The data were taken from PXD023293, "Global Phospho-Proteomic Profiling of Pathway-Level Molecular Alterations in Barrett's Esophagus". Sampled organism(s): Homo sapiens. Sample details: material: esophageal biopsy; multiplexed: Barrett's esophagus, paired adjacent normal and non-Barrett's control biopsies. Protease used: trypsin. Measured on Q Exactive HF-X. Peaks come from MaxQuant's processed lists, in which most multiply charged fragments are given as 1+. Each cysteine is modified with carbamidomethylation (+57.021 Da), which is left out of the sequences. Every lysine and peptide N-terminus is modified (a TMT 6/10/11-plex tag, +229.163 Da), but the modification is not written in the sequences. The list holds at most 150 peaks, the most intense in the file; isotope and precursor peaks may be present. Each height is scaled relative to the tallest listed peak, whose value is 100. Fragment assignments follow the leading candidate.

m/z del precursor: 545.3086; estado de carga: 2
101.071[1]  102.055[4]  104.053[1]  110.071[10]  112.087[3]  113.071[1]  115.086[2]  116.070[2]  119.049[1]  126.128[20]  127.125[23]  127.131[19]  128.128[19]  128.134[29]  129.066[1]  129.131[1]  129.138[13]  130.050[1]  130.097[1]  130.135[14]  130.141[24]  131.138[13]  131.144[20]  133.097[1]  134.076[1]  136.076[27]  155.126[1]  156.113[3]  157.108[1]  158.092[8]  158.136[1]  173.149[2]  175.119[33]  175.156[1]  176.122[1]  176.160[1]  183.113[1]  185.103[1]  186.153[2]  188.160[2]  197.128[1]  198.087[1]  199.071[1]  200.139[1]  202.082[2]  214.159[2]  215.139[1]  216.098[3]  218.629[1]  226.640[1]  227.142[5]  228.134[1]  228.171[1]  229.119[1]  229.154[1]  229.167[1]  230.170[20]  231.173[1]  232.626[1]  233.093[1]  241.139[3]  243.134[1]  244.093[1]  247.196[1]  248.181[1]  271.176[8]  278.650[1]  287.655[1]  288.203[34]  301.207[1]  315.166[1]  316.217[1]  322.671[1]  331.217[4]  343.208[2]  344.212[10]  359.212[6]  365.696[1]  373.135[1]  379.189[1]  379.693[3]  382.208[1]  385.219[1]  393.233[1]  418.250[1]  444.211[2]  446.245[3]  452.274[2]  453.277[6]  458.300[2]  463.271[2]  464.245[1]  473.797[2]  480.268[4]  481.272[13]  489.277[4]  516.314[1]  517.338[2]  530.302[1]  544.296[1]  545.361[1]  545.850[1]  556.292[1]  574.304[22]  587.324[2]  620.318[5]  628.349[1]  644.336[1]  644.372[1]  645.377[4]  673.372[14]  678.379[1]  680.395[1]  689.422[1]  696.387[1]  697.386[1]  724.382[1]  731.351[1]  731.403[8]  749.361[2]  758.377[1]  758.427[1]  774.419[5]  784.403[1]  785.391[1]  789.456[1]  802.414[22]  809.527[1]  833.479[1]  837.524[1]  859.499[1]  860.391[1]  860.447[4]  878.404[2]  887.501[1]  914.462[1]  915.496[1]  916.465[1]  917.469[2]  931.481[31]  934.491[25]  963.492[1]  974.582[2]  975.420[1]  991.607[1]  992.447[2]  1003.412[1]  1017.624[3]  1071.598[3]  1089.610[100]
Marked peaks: 1089.610 -> precursor+; 288.203 -> y2+; 175.119 -> y1+; 128.134 -> reporter; 130.141 -> reporter; 127.125 -> reporter; 574.304 -> b3+; 802.414 -> b5+; 126.128 -> reporter; 131.144 -> reporter; 230.170 -> whole tag; 128.128 -> reporter; 127.131 -> reporter; 130.135 -> reporter; 673.372 -> b4+; 129.138 -> reporter; 131.138 -> reporter; 158.092 -> y1-NH3+; 731.403 -> y6+; 271.176 -> y2-NH3+; 359.212 -> b1+; 774.419 -> a5+; 102.055 -> imm E; 645.377 -> a4+; 331.217 -> a1+; 446.245 -> b2+; 112.087 -> imm R-NH3; 444.211 -> internal SQVE; 556.292 -> b3-H2O+; 315.166 -> internal SQV; 231.173 -> whole tag iso1; 418.250 -> a2+; 915.496 -> b6+; 129.131 -> reporter; 157.108 -> y1-H2O+; 516.314 -> y4+; 101.071 -> imm Q; 176.122 -> y1+ iso1; 644.372 -> y5+; 887.501 -> a6+; 784.403 -> b5-H2O+; 785.391 -> b5-NH3+
Match: ESQVELR (0.95)
Modified residues: only the fixed ones; Precursor mass error: -0.2 ppm; Share of listed intensity explained: 67%; Bonds covered: 6 of 6; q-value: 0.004; Precursor neutral mass: 1088.603 Da